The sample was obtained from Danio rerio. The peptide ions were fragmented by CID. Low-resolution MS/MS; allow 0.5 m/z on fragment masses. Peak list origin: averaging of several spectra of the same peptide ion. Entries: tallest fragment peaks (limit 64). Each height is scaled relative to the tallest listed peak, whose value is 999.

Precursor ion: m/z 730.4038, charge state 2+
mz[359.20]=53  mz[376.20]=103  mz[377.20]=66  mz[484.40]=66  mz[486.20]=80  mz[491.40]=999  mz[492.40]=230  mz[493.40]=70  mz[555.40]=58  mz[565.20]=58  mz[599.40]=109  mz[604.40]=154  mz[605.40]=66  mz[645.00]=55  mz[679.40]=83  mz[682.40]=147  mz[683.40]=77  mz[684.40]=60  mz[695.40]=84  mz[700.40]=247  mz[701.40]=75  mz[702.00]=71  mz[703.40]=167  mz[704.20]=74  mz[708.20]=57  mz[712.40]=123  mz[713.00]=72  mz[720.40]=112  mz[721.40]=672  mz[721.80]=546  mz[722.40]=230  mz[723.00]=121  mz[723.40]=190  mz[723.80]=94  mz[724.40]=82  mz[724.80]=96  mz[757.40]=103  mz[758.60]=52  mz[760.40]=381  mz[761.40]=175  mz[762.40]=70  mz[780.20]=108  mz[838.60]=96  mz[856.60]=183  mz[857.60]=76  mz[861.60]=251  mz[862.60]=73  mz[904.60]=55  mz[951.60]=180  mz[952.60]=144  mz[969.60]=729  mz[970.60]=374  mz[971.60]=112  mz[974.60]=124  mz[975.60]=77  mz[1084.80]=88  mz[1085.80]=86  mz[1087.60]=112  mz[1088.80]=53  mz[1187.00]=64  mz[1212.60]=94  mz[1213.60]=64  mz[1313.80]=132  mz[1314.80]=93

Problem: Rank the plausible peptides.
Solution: DSAVLLTGVLDQTK [99%]

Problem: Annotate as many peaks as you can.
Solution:
y3-17: 359.20
y3: 376.20
b5: 486.20
y4: 491.40
y4 iso1: 492.40
b6: 599.40
y5: 604.40
y5 iso1: 605.40
b7-18: 682.40
b7-18 iso1: 683.40
b7: 700.40
b7 iso1: 701.40
y6: 703.40
p-18^2: 721.40
b8: 757.40
b8 iso1: 758.60
y7: 760.40
y7 iso1: 761.40
b9-18: 838.60
b9: 856.60
b9 iso1: 857.60
y8: 861.60
y8 iso1: 862.60
b10-18: 951.60
b10: 969.60
b10 iso1: 970.60
y9: 974.60
y9 iso1: 975.60
b11: 1084.80
y10: 1087.60
b12: 1212.60
b12 iso1: 1213.60
b13: 1313.80
b13 iso1: 1314.80

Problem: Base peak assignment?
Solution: m/z 491.40 is due to y4, that is, the last 4 residues (DQTK), charge 1+.

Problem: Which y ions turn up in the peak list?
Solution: y3, y4, y5, y6, y7, y8, y9 and y10.

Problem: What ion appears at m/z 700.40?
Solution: It is b7 at m/z 700.40: the first 7 residues (DSAVLLT), charge 1+.

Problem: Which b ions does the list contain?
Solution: b5, b6, b7, b8, b9, b10, b11, b12 and b13.